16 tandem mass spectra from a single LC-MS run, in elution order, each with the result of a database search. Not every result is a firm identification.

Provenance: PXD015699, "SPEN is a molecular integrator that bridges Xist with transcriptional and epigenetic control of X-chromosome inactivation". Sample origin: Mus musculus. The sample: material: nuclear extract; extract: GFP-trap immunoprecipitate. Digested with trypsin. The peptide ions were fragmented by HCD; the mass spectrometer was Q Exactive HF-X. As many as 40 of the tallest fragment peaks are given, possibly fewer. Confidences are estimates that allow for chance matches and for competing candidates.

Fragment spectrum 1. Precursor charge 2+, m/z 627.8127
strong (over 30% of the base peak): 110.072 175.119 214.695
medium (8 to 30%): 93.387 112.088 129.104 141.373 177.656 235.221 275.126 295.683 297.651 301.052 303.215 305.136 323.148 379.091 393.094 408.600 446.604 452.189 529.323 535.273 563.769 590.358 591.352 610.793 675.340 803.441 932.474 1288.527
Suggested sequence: GQHEKEAGDRK
Estimated probability: 99%
Monoisotopic mass: 1253.6113 Da | Mass error: -0.3 ppm | Cleavages seen: 5 of 10 | Order not shown by the fragments: G1-Q2, E6-D9, R10-K11
Fragment assignments: 110.072 (immonium H), 303.215 (y2), 112.088 (immonium R-NH3), 803.441 (y7), 323.148 (b3), 129.104 (y1-H2O), 535.273 (y9 2+), 675.340 (y6), 932.474 (y8), 452.189 (b4), 305.136 (b3-H2O)

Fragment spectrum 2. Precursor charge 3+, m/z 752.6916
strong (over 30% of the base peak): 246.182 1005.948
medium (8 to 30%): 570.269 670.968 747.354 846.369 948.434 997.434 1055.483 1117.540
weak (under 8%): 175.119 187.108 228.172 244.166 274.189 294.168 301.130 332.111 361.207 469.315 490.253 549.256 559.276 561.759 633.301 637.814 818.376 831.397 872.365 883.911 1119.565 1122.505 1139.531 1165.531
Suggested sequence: RGSQNSSEHRPPASSTSEDVK
Estimated probability: 90%
Monoisotopic mass: 2255.0527 Da | Mass error: +0.1 ppm | Cleavages seen: 6 of 20 | Order not shown by the fragments: R1-E8, H9-R10, P11-S17
Fragment assignments: 1005.948 (b19 2+), 246.182 (y2), 1055.483 (b20 2+), 747.354 (y7-H2O), 846.369 (b8), 570.269 (b10 2+), 1117.540 (y11), 997.434 (b19-NH3 2+), 948.434 (b18 2+), 361.207 (y3), 228.172 (y2-H2O), 561.759 (b10-NH3 2+), 1122.505 (b10-NH3), 818.376 (a8), 883.911 (b17 2+), 831.397 (b16-H2O 2+), 559.276 (y11 2+), 332.111 (internal-SED), 490.253 (y4), 1139.531 (b10), 294.168 (internal-HR)

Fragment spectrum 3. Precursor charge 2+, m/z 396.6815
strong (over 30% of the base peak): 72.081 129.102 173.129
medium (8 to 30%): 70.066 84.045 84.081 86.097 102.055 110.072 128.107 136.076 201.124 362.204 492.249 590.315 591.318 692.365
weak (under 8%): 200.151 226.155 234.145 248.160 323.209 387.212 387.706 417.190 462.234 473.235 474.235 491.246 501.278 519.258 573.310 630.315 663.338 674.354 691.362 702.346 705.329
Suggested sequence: SGEGPMSK
Estimated probability: 90%
Monoisotopic mass: 791.3484 Da | Mass error: +0.1 ppm | Cleavages seen: 4 of 7 | Order not shown by the fragments: G2-E3, P5-M6, S7-K8
Fragment assignments: 129.102 (y1-H2O), 70.066 (immonium P), 84.081 (immonium K-NH3), 102.055 (immonium E), 84.045 (immonium E-H2O), 234.145 (y2), 519.258 (y5), 462.234 (y4), 705.329 (y7)
Likely also present: VTVENTK/2 at m/z 395.72, with 201.124 (b2), 248.160 (y2), 362.204 (y3), 491.246 (y4), 590.315 (y5), 691.362 (y6)

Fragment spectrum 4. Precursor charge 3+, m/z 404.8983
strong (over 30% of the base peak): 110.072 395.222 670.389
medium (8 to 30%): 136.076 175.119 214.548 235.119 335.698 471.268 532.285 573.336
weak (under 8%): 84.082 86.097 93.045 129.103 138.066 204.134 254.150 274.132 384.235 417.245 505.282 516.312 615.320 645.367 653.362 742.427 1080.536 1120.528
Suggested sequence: RLNSPIGRDGK
Estimated probability: 90%
Monoisotopic mass: 1211.6735 Da | Mass error: -0.3 ppm | Cleavages seen: 5 of 10 | Order not shown by the fragments: R1-N3, G7-D9, G10-K11
Fragment assignments: 471.268 (b4), 532.285 (y5), 204.134 (y2), 129.103 (y1-H2O), 86.097 (immonium L/I), 84.082 (immonium K-NH3), 645.367 (y6), 505.282 (b9 2+), 384.235 (b3), 742.427 (y7)
Likely also present: HPGVLER/2 at m/z 404.23, with 175.119 (y1), 235.119 (b2), 417.245 (y3), 516.312 (y4), 573.336 (y5), 670.389 (y6)

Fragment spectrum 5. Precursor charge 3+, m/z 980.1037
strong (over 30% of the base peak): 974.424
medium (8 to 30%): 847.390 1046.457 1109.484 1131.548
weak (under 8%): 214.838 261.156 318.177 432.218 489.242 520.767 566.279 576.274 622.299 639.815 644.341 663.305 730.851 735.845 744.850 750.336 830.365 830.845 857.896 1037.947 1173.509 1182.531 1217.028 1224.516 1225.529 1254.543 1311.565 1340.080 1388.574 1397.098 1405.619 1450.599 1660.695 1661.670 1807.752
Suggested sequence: QRTSGSGFHREGSTPEDDFPSSSGNGNK
Estimated probability: 90%
Monoisotopic mass: 2937.2874 Da | Mass error: +0.6 ppm | Cleavages seen: 13 of 27 | Order not shown by the fragments: R2-E11, G12-T14, P15-E16, D18-F19, N27-K28
Fragment assignments: 974.424 (precursor-NH3 3+), 1046.457 (b19 2+), 847.390 (y9), 1109.484 (y11), 1397.098 (y27-NH3 2+), 744.850 (b14 2+), 318.177 (y3), 857.896 (b16 2+), 830.365 (y9-NH3), 489.242 (y5), 576.274 (y6), 1037.947 (b19-NH3 2+), 622.299 (b11 2+), 1450.599 (y14), 663.305 (y7), 735.845 (b14-H2O 2+), 1225.529 (b23 2+), 1173.509 (b22-NH3 2+), 261.156 (y2), 432.218 (y4), 750.336 (y8), 1224.516 (y12), 1405.619 (y27 2+), 1217.028 (b23-NH3 2+)

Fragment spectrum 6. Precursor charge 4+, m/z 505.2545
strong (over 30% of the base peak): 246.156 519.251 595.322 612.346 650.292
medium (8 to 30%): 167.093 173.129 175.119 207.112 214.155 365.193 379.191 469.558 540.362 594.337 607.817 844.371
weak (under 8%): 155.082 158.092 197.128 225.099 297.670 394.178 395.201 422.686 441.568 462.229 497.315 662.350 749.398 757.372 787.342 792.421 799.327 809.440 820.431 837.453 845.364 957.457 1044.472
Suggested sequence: QIVRDPGAHSLGHMGTDAR
Estimated probability: 99%
Monoisotopic mass: 2016.9912 Da | Mass error: -1.1 ppm | Cleavages seen: 11 of 18 | Order not shown by the fragments: Q1-R4, P6-A8, H9-S10, T16-D17
Fragment assignments: 246.156 (y2), 612.346 (b5), 519.251 (y5), 650.292 (y6), 595.322 (b5-NH3), 175.119 (y1), 469.558 (y14 3+), 214.155 (a2), 594.337 (b5-H2O), 844.371 (y8), 607.817 (b12-NH3 2+), 820.431 (b8-NH3), 155.082 (internal-PG), 837.453 (b8), 225.099 (internal-HS), 158.092 (y1-NH3), 395.201 (internal-HSLG), 394.178 (y7 2+), 297.670 (b5-H2O 2+), 957.457 (y9), 749.398 (b7-NH3), 462.229 (y4), 422.686 (y8 2+), 497.315 (b4), 787.342 (y7)

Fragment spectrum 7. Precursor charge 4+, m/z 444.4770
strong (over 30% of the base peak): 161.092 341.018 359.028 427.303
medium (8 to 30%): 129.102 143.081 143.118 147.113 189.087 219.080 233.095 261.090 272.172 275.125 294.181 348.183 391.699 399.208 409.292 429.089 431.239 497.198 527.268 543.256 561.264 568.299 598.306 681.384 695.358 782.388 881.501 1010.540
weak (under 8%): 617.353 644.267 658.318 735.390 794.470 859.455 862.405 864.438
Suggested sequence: ESSKFPFGISPAQSHR
Estimated probability: 90%
Monoisotopic mass: 1773.8798 Da | Mass error: -0.5 ppm | Cleavages seen: 5 of 15 | Order not shown by the fragments: E1-I9, S14-R16
Fragment assignments: 561.264 (b5-H2O), 348.183 (y6 2+), 695.358 (y6), 189.087 (a2), 598.306 (y5), 391.699 (y7 2+), 782.388 (y7), 527.268 (y4), 399.208 (y3), 658.318 (b6-H2O), 862.405 (b8-H2O)
Likely also present: TSMESLIHHFK/3 at m/z 443.89, with 147.113 (y1), 294.181 (y2), 431.239 (y3), 568.299 (y4), 681.384 (y5), 794.470 (y6), 881.501 (y7), 1010.540 (y8)

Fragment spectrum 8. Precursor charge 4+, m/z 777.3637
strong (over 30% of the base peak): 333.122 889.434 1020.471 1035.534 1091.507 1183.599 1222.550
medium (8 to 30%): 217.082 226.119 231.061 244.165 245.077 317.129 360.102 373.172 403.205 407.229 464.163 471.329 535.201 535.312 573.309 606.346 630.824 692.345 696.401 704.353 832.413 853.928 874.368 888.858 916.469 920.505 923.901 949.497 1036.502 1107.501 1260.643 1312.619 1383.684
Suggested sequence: VGDTDGTGNLDGKKEDEDPQDGGSLASTLSK
Estimated probability: 60%
Fragment assignments: 1035.534 (y11), 920.505 (y10), 606.346 (y6), 630.824 (y13 2+), 535.312 (y5), 923.901 (b18 2+), 373.172 (b4), 1260.643 (y13)
Likely also present: M[Oxidation]GQMAMGGAMGINNR/2 at m/z 777.84, with 333.122 (b3), 403.205 (y3), 464.163 (b4), 535.201 (b5), 573.309 (y5), 704.353 (y6), 832.413 (y8), 889.434 (y9), 1020.471 (y10), 1091.507 (y11), 1222.550 (y12)

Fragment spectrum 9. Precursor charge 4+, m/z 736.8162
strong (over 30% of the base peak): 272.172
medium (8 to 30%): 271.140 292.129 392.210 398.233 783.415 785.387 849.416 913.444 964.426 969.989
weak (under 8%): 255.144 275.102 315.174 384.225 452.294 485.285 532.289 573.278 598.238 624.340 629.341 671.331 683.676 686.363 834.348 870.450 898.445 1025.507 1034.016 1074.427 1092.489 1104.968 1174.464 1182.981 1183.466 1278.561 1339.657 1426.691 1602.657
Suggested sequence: YQQSTEHYGGTHNYWQGNGYWDPR
Estimated probability: 90%
Monoisotopic mass: 2943.2386 Da | Mass error: -1.0 ppm | Cleavages seen: 7 of 23 | Order not shown by the fragments: Y1-Q2, Q3-Y14, G17-G19, W21-D22, P23-R24
Fragment assignments: 272.172 (y2), 292.129 (b2), 964.426 (y8), 573.278 (y4), 275.102 (b2-NH3), 1092.489 (y9), 255.144 (y2-NH3), 1104.968 (b19 2+), 1278.561 (y10)
Likely also present: AAQLQQLDRADESPGPPYPR/3 at m/z 737.04, with 271.140 (b3), 384.225 (b4), 532.289 (y4), 629.341 (y5), 686.363 (y6), 783.415 (y7), 870.450 (y8), 1339.657 (b12), 1426.691 (b13)

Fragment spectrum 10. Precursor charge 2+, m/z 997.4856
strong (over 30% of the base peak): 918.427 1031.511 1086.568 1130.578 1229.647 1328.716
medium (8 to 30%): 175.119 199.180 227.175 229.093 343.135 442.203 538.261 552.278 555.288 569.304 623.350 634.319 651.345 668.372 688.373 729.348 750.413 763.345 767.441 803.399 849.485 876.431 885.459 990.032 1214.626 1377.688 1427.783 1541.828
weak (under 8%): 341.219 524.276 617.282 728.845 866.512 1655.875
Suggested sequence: LSDATEYQPILSSYNHR
Estimated probability: 90%
Monoisotopic mass: 1992.9541 Da | Mass error: +1.3 ppm | Cleavages seen: 6 of 16 | Order not shown by the fragments: L1-E6, P9-I10, S12-H16
Fragment assignments: 1086.568 (y9), 1214.626 (y10), 763.345 (y6), 1377.688 (y11), 876.431 (y7), 175.119 (y1), 617.282 (b6)

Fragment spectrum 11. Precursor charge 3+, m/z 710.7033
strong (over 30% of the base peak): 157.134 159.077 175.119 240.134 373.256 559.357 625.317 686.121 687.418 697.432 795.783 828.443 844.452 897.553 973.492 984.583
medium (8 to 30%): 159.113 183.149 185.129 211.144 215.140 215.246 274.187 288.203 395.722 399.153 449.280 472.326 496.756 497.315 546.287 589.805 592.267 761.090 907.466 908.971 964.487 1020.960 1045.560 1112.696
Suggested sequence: AIEEGTLEEIEEEVRQKK
Estimated probability: 90%
Monoisotopic mass: 2129.0852 Da | Mass error: +1.3 ppm | Cleavages seen: 4 of 17 | Order not shown by the fragments: A1-I2, G5-I10, E11-K18
Fragment assignments: 157.134 (a2), 973.492 (y16 2+), 844.452 (y14 2+), 908.971 (y15 2+), 185.129 (b2), 964.487 (y16-H2O 2+), 1045.560 (y8)

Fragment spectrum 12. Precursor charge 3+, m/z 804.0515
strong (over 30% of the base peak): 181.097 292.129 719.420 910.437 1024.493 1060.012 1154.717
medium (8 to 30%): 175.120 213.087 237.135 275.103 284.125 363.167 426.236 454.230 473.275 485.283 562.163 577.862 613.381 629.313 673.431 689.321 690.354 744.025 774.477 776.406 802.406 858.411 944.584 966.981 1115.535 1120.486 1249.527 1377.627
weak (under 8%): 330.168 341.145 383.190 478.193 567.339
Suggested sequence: YQADITDLLKEGEEDGRDQSK
Estimated probability: 90%
Monoisotopic mass: 2409.1296 Da | Mass error: +1.3 ppm | Cleavages seen: 9 of 20 | Order not shown by the fragments: Y1-Q2, T6-D7, G12-D15, G16-K21
Fragment assignments: 1060.012 (y19 2+), 292.129 (b2), 910.437 (y16 2+), 1024.493 (y18 2+), 1120.486 (y10), 690.354 (y6), 966.981 (y17 2+), 275.103 (b2-NH3), 802.406 (y14 2+), 1249.527 (y11), 1377.627 (y12), 1115.535 (y20-NH3 2+), 363.167 (b3), 689.321 (y12 2+), 478.193 (b4), 330.168 (internal-DIT)

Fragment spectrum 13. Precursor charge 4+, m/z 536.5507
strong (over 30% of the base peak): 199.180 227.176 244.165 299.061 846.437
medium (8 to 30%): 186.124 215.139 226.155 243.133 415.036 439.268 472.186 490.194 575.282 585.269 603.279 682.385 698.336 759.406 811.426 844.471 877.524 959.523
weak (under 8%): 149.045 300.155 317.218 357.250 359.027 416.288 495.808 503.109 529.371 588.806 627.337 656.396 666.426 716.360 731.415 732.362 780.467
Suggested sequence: LENVPKEDLDLPNHLVGLK
Estimated probability: 99%
Monoisotopic mass: 2142.1685 Da | Mass error: +2.4 ppm | Cleavages seen: 9 of 18 | Order not shown by the fragments: L1-E2, N3-V4, P5-D10, G17-K19
Fragment assignments: 215.139 (a2), 877.524 (y8), 439.268 (y8 2+), 243.133 (b2), 844.471 (y15 2+), 495.808 (y9 2+), 317.218 (y3), 416.288 (y4), 666.426 (y6), 529.371 (y5), 780.467 (y7)
Likely also present: ILSCGELIPK/2 at m/z 536.81, with 227.176 (b2), 244.165 (y2), 357.250 (y3), 603.279 (b6), 656.396 (y6), 716.360 (b7), 759.406 (y7), 846.437 (y8), 959.523 (y9)

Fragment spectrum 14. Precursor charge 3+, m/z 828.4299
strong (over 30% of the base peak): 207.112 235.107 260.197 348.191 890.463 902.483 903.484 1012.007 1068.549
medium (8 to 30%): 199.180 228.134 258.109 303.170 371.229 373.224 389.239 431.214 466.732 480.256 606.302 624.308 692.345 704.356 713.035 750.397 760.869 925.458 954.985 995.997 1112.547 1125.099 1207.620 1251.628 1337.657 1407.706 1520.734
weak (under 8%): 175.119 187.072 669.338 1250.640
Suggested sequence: YAILNEPFKGEMNRGNFLEIK
Estimated probability: 90%
Monoisotopic mass: 2482.2679 Da | Mass error: +0.0 ppm | Cleavages seen: 8 of 20 | Order not shown by the fragments: Y1-A2, P7-K9, G10-L18, I20-K21
Fragment assignments: 235.107 (b2), 890.463 (y15 2+), 1068.549 (y18 2+), 1012.007 (y17 2+), 348.191 (b3), 207.112 (a2), 260.197 (y2), 1112.547 (b19 2+), 954.985 (y16 2+), 750.397 (y19 3+), 704.356 (b6), 1125.099 (y19 2+), 228.134 (internal-LN), 1407.706 (y12), 373.224 (internal-PFK), 389.239 (y3), 371.229 (y3-H2O), 187.072 (internal-GE)

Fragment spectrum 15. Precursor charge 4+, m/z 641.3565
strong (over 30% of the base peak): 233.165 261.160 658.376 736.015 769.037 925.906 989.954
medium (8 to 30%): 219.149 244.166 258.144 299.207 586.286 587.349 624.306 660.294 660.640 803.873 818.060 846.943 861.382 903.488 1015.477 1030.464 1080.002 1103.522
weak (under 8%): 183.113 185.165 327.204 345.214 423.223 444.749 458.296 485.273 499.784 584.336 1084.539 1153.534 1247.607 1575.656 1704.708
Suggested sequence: EVIKEKGLEHVTVDDLVAEITPK
Estimated probability: 90%
Monoisotopic mass: 2561.3952 Da | Mass error: +0.6 ppm | Cleavages seen: 6 of 22 | Order not shown by the fragments: E1-D15, A18-E19, P22-K23
Fragment assignments: 658.376 (y6), 846.943 (b15 2+), 244.166 (y2), 903.488 (b16 2+), 327.204 (y3-H2O), 345.214 (y3), 458.296 (y4)
Likely also present: IFVGGIKEDTEEYNLRDYFEK/4 at m/z 642.07, with 261.160 (b2), 423.223 (y3), 586.286 (y4), 1084.539 (y8), 1247.607 (y9)

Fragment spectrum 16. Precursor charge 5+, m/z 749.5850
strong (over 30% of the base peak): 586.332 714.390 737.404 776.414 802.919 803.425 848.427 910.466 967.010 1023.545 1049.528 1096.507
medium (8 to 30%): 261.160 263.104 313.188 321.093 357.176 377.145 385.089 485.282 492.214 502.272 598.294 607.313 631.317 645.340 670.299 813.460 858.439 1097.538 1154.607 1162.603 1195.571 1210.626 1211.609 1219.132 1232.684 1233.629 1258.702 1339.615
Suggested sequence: VIMLSHQEQELQDFLLSQMSQHQVHAVQQLAK
Estimated probability: 90%
Monoisotopic mass: 3742.8923 Da | Mass error: -1.0 ppm | Cleavages seen: 8 of 31 | Order not shown by the fragments: V1-E10, L11-Q12, D13-F14, S17-Q18, S20-Q21, H22-K32
Fragment assignments: 910.466 (y16 2+), 967.010 (y17 2+), 803.425 (y14 2+ M+1), 802.919 (y14 2+), 1023.545 (y18 2+), 737.404 (y13 2+), 858.439 (y15-NH3 2+), 1154.607 (y20 2+), 1195.571 (b10), 261.160 (internal-FL), 607.313 (y16 3+), 598.294 (b10 2+), 357.176 (internal-LQD), 263.104 (internal-DF), 1258.702 (y11), 313.188 (internal-QLA)